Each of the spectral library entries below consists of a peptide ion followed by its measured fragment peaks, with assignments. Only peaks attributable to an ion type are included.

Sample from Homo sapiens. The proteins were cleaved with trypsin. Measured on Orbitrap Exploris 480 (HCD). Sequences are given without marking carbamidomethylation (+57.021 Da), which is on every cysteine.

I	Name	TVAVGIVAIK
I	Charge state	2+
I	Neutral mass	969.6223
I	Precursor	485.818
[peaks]
129.1024 <9> "y1-H2O" | 130.0863 <5> "y1-NH3" | 147.1128 <12> "y1" | 173.1285 <100> "a2" | 201.1234 <43> "b2"
260.1972 <5> "y2" | 270.1809 <5> "int VAV" | 272.1606 <12> "b3" | 341.2186 <12> "int AVGI" | 430.3021 <9> "y4"
600.4092 <23> "y6" | 699.4763 <19> "y7" | 770.5135 <81> "y8"
Estimated probability: 99%

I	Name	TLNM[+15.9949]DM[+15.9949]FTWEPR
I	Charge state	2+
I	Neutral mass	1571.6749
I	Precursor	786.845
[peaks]
175.1190 <14> "y1" | 187.1441 <83> "a2" | 215.1392 <17> "b2" | 272.1717 <100> "y2" | 329.1823 <18> "b3"
401.2142 <48> "y3" | 587.2936 <23> "y4" | 679.7792 <18> "y10(2+)" | 680.2807 <19> "y10(2+) 13C" | 688.3420 <42> "y5"
835.4112 <26> "y6" | 982.4439 <14> "y7" | 1033.4775 <12> "y8-CH4SO" | 1097.4742 <20> "y8"
Estimated probability: 99%